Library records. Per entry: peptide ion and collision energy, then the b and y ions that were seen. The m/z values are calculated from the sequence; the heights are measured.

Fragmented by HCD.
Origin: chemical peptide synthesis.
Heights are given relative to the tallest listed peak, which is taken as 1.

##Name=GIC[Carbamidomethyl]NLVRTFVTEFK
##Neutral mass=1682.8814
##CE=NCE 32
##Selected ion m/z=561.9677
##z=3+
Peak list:
147.113 <0.080> = y1
171.113 <0.080> = b2
294.181 <0.250> = y2
331.143 <0.030> = b3
423.224 <0.030> = y3
514.282 <0.060> = y8 2+
524.271 <0.090> = y4
563.816 <0.110> = y9 2+
620.358 <0.110> = y10 2+
623.340 <0.070> = y5
677.380 <0.250> = y11 2+
757.395 <1.000> = y12 2+
770.408 <0.020> = y6
871.456 <0.030> = y7
//

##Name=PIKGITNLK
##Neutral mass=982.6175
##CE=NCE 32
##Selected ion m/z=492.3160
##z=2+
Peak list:
147.113 <0.130> = y1
211.144 <0.250> = b2
260.197 <0.050> = y2
339.239 <0.040> = b3
362.721 <0.010> = b7 2+
374.240 <0.050> = y3
387.248 <0.300> = y7 2+
396.261 <0.030> = b4
443.790 <0.110> = y8 2+
475.287 <0.130> = y4
509.345 <0.030> = b5
588.372 <0.050> = y5
645.393 <0.680> = y6
724.435 <0.050> = b7
773.488 <1.000> = y7
837.519 <0.040> = b8
886.572 <0.170> = y8
//

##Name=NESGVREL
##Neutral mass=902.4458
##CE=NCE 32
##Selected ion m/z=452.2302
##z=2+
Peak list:
132.102 <0.040> = y1
244.093 <0.160> = b2
417.246 <0.160> = y3
516.314 <0.080> = y4
573.336 <0.450> = y5
660.367 <1.000> = y6
789.410 <0.080> = y7
//

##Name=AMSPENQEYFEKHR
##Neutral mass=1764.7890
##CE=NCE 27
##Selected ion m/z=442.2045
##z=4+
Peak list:
156.593 <0.020> = y2 2+
175.119 <0.310> = y1
203.085 <0.490> = b2
220.640 <0.030> = y3 2+
285.161 <0.030> = y4 2+
290.117 <0.240> = b3
293.821 <0.020> = y6 3+
312.178 <0.390> = y2
358.696 <0.430> = y5 2+
387.170 <0.110> = b4
440.227 <0.870> = y6 2+
440.273 <0.170> = y3
492.900 <1.000> = y11 3+
504.749 <0.600> = y7 2+
521.911 <0.380> = y12 3+
568.778 <0.190> = y8 2+
569.315 <0.370> = y4
625.799 <0.550> = y9 2+
630.255 <0.030> = b6
690.321 <0.320> = y10 2+
716.384 <0.330> = y5
738.847 <0.200> = y11 2+
782.363 <0.070> = y12 2+
879.447 <0.180> = y6
1008.490 <0.070> = y7
//

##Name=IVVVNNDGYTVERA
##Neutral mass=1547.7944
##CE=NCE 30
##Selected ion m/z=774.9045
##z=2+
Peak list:
213.160 <1.000> = b2
246.156 <0.090> = y2
312.228 <0.560> = b3
375.199 <0.110> = y3
411.297 <0.060> = b4
474.267 <0.100> = y4
569.760 <0.040> = y10 2+
575.315 <0.170> = y5
738.378 <0.060> = y6
795.400 <0.380> = y7
910.427 <0.200> = y8
1024.469 <0.220> = y9
1138.512 <0.770> = y10
1237.581 <0.560> = y11
1336.649 <0.350> = y12
//

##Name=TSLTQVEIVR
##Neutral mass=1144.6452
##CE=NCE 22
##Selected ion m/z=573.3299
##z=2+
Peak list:
175.119 <0.227> = y1
189.087 <0.409> = b2
274.187 <0.227> = y2
302.171 <0.227> = b3
372.224 <0.091> = y6 2+
387.271 <0.227> = y3
403.219 <0.364> = b4
422.748 <0.182> = y7 2+
479.290 <0.818> = y8 2+
516.314 <0.636> = y4
522.806 <0.136> = y9 2+
531.277 <0.227> = b5
615.382 <0.727> = y5
630.346 <0.182> = b6
743.441 <0.682> = y6
759.388 <0.091> = b7
844.489 <1.000> = y7
872.472 <0.045> = b8
957.573 <0.318> = y8
971.541 <0.045> = b9
//

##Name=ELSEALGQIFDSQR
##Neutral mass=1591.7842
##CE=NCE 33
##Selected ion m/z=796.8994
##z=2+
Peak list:
175.119 <0.090> = y1
243.134 <0.110> = b2
303.178 <0.040> = y2
330.166 <0.050> = b3
390.210 <0.300> = y3
459.209 <0.040> = b4
505.237 <0.130> = y4
530.246 <0.100> = b5
643.330 <0.020> = b6
652.305 <0.320> = y5
765.389 <0.270> = y6
828.410 <0.020> = b8
893.448 <0.140> = y7
950.469 <1.000> = y8
1063.553 <0.400> = y9
1134.590 <0.250> = y10
1263.633 <0.070> = y11
1350.665 <0.140> = y12
//

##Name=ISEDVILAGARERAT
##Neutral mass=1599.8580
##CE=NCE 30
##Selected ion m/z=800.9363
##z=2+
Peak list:
201.123 <0.060> = b2
330.166 <0.010> = b3
347.204 <0.150> = y3
380.707 <0.010> = y7 2+
416.225 <0.030> = y8 2+
445.193 <0.180> = b4
472.767 <0.050> = y9 2+
476.246 <0.060> = y4
529.309 <0.060> = y10 2+
544.261 <0.240> = b5
578.844 <1.000> = y11 2+
627.838 <0.040> = b12 2+
636.357 <0.260> = y12 2+
657.345 <0.100> = b6
700.878 <0.050> = y13 2+
703.385 <0.020> = y6
705.889 <0.230> = b13 2+
741.407 <0.110> = b14 2+
744.394 <0.160> = y14 2+
760.406 <0.060> = y7
770.429 <0.810> = b7
831.443 <0.070> = y8
841.467 <0.020> = b8
944.527 <0.060> = y9
1057.611 <0.040> = y10
1125.626 <0.020> = b11
1254.669 <0.060> = b12
//

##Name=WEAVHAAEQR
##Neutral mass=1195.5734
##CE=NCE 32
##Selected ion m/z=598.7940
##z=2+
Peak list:
175.119 <0.090> = y1
303.178 <0.340> = y2
316.129 <0.430> = b2
356.180 <0.480> = y6 2+
387.166 <0.480> = b3
405.714 <0.120> = y7 2+
432.220 <0.070> = y3
441.233 <0.350> = y8 2+
486.235 <0.050> = b4
503.257 <0.260> = y4
505.754 <0.190> = y9 2+
574.294 <0.680> = y5
623.294 <0.090> = b5
694.331 <0.110> = b6
711.353 <1.000> = y6
765.368 <0.030> = b7
810.422 <0.270> = y7
881.459 <0.550> = y8
894.410 <0.050> = b8
1010.501 <0.150> = y9
1022.469 <0.010> = b9
//

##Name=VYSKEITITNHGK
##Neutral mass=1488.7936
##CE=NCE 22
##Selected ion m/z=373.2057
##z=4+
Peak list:
147.113 <0.010> = y1
204.134 <0.030> = y2
263.139 <0.070> = b2
278.646 <0.110> = y5 2+
335.188 <0.130> = y6 2+
341.193 <0.060> = y3
380.884 <0.030> = y10 3+
385.711 <0.130> = y7 2+
409.895 <0.650> = y11 3+
442.253 <0.030> = y8 2+
455.236 <0.080> = y4
464.249 <1.000> = y12 3+
506.775 <0.090> = y9 2+
556.284 <0.480> = y5
570.822 <0.090> = y10 2+
607.309 <0.020> = b5
614.338 <0.140> = y11 2+
669.368 <0.150> = y6
770.416 <0.070> = y7
//

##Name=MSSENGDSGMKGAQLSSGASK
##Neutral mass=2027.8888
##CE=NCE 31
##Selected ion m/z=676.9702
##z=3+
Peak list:
147.113 <0.100> = y1
219.080 <0.310> = b2
234.145 <0.230> = y2
305.182 <0.060> = y3
306.112 <0.040> = b3
362.203 <0.110> = y4
435.154 <0.040> = b4
449.235 <0.190> = y5
517.285 <0.090> = y11 2+
536.267 <0.360> = y6
549.197 <0.020> = b5
611.316 <0.090> = y13 2+
649.352 <0.200> = y7
654.832 <0.470> = y14 2+
712.346 <0.140> = y15 2+
740.857 <0.470> = y16 2+
777.410 <0.120> = y8
797.878 <0.690> = y17 2+
848.447 <0.060> = y9
862.399 <0.270> = y18 2+
905.469 <0.500> = y10
905.915 <0.890> = y19 2+
941.899 <0.070> = b20 2+
949.431 <1.000> = y20 2+
1033.564 <0.130> = y11
1164.604 <0.030> = y12
1221.626 <0.040> = y13
1308.658 <0.070> = y14
//

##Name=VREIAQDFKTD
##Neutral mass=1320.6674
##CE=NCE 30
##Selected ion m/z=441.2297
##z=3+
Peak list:
134.045 <0.077> = y1
193.113 <0.026> = b3 2+
235.092 <0.077> = y2
249.655 <0.026> = b4 2+
255.632 <0.013> = y4 2+
256.177 <0.077> = b2
285.174 <0.064> = b5 2+
313.145 <0.013> = y5 2+
363.187 <0.308> = y3
377.174 <0.026> = y6 2+
385.219 <0.500> = b3
498.303 <1.000> = b4
510.256 <0.269> = y4
569.341 <0.808> = b5
594.822 <0.013> = b10 2+
625.283 <0.269> = y5
697.399 <0.051> = b6
753.341 <0.064> = y6
812.426 <0.038> = b7
//

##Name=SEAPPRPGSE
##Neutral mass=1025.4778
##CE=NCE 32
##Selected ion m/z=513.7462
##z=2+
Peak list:
148.060 <0.010> = y1
217.082 <0.690> = b2
288.119 <0.150> = b3
321.664 <0.020> = y6 2+
370.190 <1.000> = y7 2+
389.167 <0.040> = y4
405.709 <0.060> = y8 2+
545.268 <0.030> = y5
638.326 <0.020> = b6
642.321 <0.610> = y6
739.373 <0.900> = y7
792.400 <0.020> = b8
810.410 <0.480> = y8
//

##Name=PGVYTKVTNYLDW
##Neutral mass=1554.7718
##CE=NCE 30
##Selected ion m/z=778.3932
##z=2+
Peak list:
155.081 <0.680> = b2
205.097 <0.640> = y1
254.150 <0.660> = b3
320.124 <1.000> = y2
417.213 <0.210> = b4
433.208 <0.070> = y3
480.761 <0.040> = b9 2+
518.261 <0.160> = b5
562.293 <0.170> = b10 2+
618.835 <0.070> = b11 2+
646.356 <0.200> = b6
676.348 <0.340> = b12 2+
745.424 <0.240> = b7
846.472 <0.120> = b8
910.430 <0.020> = y7
960.515 <0.140> = b9
1038.526 <0.060> = y8
1123.578 <0.280> = b10
1139.573 <0.110> = y9
1236.662 <0.200> = b11
1302.636 <0.100> = y10
1351.689 <0.190> = b12
1401.705 <0.030> = y11
1458.726 <0.040> = y12
//